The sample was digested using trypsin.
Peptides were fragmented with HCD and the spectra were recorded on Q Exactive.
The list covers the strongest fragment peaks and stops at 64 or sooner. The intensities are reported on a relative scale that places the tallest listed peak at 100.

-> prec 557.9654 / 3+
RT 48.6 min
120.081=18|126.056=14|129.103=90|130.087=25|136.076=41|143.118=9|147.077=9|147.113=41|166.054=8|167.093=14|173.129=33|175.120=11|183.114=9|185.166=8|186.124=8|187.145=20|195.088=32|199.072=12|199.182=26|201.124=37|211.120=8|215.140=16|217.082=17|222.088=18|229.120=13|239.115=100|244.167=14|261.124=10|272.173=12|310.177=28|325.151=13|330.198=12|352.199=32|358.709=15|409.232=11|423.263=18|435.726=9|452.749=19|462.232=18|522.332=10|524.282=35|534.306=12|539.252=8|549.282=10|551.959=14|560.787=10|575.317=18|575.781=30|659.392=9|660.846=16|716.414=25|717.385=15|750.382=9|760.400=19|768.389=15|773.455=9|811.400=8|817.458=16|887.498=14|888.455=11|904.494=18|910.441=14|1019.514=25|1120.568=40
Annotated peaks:
ion	m/z
y_1 +K	147.11
y_2 +Y	310.18
y_3 +L	423.26
y_4 +V	522.33
y_5 +H	659.39
y_5 2+	330.20
y_6 +G	716.41
y_6 2+	358.71
y_7 +T	817.46
y_7 2+	409.23
y_8 +S	904.49
y_8 2+	452.75
y_9 +D	1019.51
y_10 +T	1120.57
y_10 2+	560.79
y_12 2+ +TV	660.85
y_13 2+ +L	717.39
y_14 3+ +H	524.28
b_2 +TH	239.12
b_3 +L	352.20
b_7	768.39
b_11 2+	575.78
y_1-H2O	129.10
y_1-NH3	130.09
y_2-NH3 2+	147.08
b_5-H2O	534.31
b_7-H2O	750.38
a_2	211.12
parent-H2O 3+	551.96
internal-GH-CO	167.09
internal-TV-CO	173.13
internal-TV-H2O	183.11
internal-LT-CO	187.15
internal-GH	195.09
internal-TD-H2O	199.07
internal-TV	201.12
internal-LT	215.14
internal-TD	217.08
imm Y	136.08
Putative IDs:
- THLTVTDSTGHVLYK - 0.99
Modifications: none | Chemical formula: C74H118N20O24 | Precursor error: +6.9 ppm | Matched intensity: 75% | Bond coverage: 13 of 14